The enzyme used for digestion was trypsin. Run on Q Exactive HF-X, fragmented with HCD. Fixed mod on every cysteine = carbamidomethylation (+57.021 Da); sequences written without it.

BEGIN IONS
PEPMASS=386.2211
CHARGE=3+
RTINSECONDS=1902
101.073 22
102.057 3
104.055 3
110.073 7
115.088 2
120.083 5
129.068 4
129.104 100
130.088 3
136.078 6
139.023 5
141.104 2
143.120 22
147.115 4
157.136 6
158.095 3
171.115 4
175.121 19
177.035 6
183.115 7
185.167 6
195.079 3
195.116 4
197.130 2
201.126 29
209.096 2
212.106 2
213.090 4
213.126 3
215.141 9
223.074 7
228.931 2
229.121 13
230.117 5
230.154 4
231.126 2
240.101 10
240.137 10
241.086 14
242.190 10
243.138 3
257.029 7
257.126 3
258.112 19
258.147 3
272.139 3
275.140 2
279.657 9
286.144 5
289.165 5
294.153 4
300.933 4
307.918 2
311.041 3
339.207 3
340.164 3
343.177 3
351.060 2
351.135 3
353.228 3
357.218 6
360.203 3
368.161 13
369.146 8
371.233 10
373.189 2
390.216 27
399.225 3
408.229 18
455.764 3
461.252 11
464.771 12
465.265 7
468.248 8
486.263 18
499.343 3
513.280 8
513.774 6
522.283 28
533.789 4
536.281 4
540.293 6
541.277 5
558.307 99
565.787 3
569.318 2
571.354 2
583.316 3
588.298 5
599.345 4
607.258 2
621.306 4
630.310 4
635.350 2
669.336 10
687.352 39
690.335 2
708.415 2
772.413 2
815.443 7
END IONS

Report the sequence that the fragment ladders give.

The precursor sits at m/z 386.2211 with charge 3+, so the neutral mass is 1155.641 Da.

Reading from the C-terminal end, the y series starts at water plus a proton (19.018):
y1 175.121: +156.103 = R
y2 289.165: +114.044 = N
y3 390.216: +101.051 = T
y4 461.252: +71.036 = A
y5 558.307: +97.055 = P
y6 687.352: +129.045 = E
y7 815.443: +128.091 = K
Final y -> MH+: 341.21 = a stretch of undetermined residues

The b-ion series, read from the N-terminus, with a start of 1.007 (one proton):
b2 229.121: +228.114 = maybe D + L/I, or E + V; order not shown
b(n) 599.345: +370.224 = a stretch of undetermined residues

Between the cleavages of b 229.121 and y 815.443, by the precursor mass: 113.09 = L/I

These singly charged ions give only part of the sequence: [gap 228.114]LKEPATNR. L = Leu or Ile.

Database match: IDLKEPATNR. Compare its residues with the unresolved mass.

The gap of 228.114 is ID, calculated 228.111.
The whole peptide comes to 1155.625 Da, against 1155.641 measured.

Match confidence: 0.99
Labelled peaks:
- 175.12: y1+
- 289.17: y2+
- 390.22: y3+
- 461.25: y4+
- 231.13: y4++
- 558.31: y5+
- 279.66: y5++
- 687.35: y6+
- 815.44: y7+
- 408.23: y7++
- 464.77: y8++
- 522.28: y9++
- 229.12: b2+
- 599.35: b5+
- 158.10: y1-NH3+
- 272.14: y2-NH3+
- 373.19: y3-NH3+
- 540.29: y5-H2O+
- 541.28: y5-NH3+
- 669.34: y6-H2O+
- 399.23: y7-H2O++
- 455.76: y8-H2O++
- 513.28: y9-H2O++
- 513.77: y9-NH3++
- 201.13: a2+
- 571.35: a5+
- 230.15: internal KE-CO
- 240.14: internal KE-H2O
- 242.19: internal LK
- 258.15: internal KE
- 357.22: internal DLK
- 371.23: internal LKE
- 486.26: internal DLKE
- 102.06: imm E